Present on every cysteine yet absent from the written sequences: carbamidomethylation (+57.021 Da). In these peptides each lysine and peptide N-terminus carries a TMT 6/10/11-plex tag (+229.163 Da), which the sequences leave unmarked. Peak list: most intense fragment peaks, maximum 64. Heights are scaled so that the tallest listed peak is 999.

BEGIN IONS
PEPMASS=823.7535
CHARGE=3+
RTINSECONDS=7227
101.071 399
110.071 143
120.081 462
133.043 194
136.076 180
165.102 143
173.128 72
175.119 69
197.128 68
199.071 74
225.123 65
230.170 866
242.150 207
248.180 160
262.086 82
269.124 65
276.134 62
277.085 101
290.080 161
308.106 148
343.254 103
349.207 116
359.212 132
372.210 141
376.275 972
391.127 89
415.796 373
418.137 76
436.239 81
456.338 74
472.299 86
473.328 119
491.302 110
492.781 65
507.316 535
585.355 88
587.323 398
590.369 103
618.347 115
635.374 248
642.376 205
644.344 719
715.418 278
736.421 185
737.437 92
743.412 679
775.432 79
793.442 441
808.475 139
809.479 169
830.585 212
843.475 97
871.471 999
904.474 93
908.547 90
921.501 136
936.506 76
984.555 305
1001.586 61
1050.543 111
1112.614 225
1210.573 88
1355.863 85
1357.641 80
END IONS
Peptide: ELDGVQLQFCEQGTQMK (confidence 99%)
PTMs: only the fixed ones; Molecular formula: C100[13C]8H175N25[15N]2O34S2; Mass error: -2.4 ppm; Explained intensity: 72%; Precursor neutral mass: 2468.239 Da
Fragment assignments:
imm(Q)	101.071
imm(F)	120.081
imm(C(cam))	133.043
whole tag	230.170
internal QL	242.150
internal CE-CO	262.086
internal QF	276.134
internal CE	290.080
internal FC	308.106
b1	359.212
y1	376.275
internal CEQ	418.137
b2	472.299
y2	507.316
b3	587.323
y3-NH3	618.347
y3	635.374
b4	644.344
a5	715.418
y4	736.421
b5	743.412
y5-H2O	775.432
y5	793.442
a6	843.475
b6	871.471
y6-NH3	904.474
y6	921.501
b7	984.555
y7	1050.543
b8	1112.614
y8	1210.573
y9	1357.641

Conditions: Sampled organism(s): Mus musculus. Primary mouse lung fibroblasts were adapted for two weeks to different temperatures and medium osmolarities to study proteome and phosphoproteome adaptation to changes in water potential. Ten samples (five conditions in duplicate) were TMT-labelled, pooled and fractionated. Recorded for this sample: material: primary lung fibroblasts; tmt channels: control, hypoosmotic, hyperosmotic, low temperature, high temperature (duplicates) mixed in one run. Digestion protease: trypsin. Mass spectrometer: Q Exactive. Fragmentation method: HCD.